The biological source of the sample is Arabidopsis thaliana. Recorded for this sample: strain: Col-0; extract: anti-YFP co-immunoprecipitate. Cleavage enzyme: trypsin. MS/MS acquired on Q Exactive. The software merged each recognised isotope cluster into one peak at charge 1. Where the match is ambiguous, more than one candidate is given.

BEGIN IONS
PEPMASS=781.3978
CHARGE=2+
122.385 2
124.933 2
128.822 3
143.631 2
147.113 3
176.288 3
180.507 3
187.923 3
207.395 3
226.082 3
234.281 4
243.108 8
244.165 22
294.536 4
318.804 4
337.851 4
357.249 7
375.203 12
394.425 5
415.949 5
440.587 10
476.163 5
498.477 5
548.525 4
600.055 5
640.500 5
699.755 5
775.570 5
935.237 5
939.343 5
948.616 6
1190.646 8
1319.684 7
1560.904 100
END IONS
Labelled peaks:
y1 +K: 147.113
y2 +P: 244.165
y3 +I: 357.249
y10: 1190.646
y11 +E: 1319.684
b2 +NQ: 243.108
b2-NH3: 226.082
Match: NQESNNLEYLIPK
Assignment confidence: 90%
Lower-ranked matches: none
Share of listed intensity explained: 21%
Backbone bonds with an ion: 5 of 12
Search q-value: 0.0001
Observed mass: 1560.781 Da